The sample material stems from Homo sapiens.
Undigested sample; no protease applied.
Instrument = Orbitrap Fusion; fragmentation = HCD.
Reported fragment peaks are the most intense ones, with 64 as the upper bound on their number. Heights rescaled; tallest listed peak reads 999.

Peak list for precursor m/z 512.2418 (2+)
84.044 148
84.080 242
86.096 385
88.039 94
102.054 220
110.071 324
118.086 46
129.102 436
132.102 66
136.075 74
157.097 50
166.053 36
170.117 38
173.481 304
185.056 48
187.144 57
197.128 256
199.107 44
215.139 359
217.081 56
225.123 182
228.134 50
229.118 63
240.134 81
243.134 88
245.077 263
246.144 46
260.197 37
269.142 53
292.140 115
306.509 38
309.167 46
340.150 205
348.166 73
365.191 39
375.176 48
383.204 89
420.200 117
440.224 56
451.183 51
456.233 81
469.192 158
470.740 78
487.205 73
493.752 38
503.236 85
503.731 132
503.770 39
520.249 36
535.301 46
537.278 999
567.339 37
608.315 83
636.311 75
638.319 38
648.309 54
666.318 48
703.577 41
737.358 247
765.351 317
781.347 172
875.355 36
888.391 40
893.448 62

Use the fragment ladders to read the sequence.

For the precursor at m/z 512.2418 in charge state 2+, the neutral mass is 1022.469 Da.

y series, C-terminal end first, starting from the mass of water plus a proton (19.018):
y1 118.086: +99.068 = V
y2 246.144: +128.058 = Q
y3 383.204: +137.060 = H
y4 440.224: +57.020 = G
y5 537.278: +97.054 = P
y6 666.318: +129.040 = E
y7 781.347: +115.029 = D
Interval from the last y ion to the full peptide (MH+): 242.13 = a gap (could be E + L/I, or K + N, in either order)

b series | from N-terminus | start H+ (1.007):
b2 243.134: +242.127 = a gap (could be E + L/I, or K + N, in either order)
b4 487.205: +244.071 = a gap (could be D + E, or M(+15.99) + P, in either order)

That gives [242.127]DEPGHQV; these steps do not settle the rest.

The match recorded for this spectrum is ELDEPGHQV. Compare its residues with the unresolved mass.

EL weighs 242.127, for the gap of 242.127.
Its calculated mass is 1022.467 Da, and the precursor gives 1022.469.

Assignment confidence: secure, 99%
Assignments: 118.086 is y1, 246.144 is y2, 383.204 is y3, 440.224 is y4, 537.278 is y5, 269.142 is y5++, 666.318 is y6, 781.347 is y7, 243.134 is b2, 487.205 is b4, 228.134 is y2-H2O, 229.118 is y2-NH3, 365.191 is y3-H2O, 520.249 is y5-NH3, 648.309 is y6-H2O, 225.123 is b2-H2O, 340.150 is b3-H2O, 469.192 is b4-H2O, 888.391 is b8-H2O, 102.054 is a1, 215.139 is a2, 503.236 is p-H2O++, 503.731 is p-NH3++, 217.081 is int(DE-CO), 245.077 is int(DE), 292.140 is int(PGH), 420.200 is int(PGHQ), 84.044 is E-H2O immonium, 86.096 is L/I immonium, 88.039 is D immonium, 110.071 is H immonium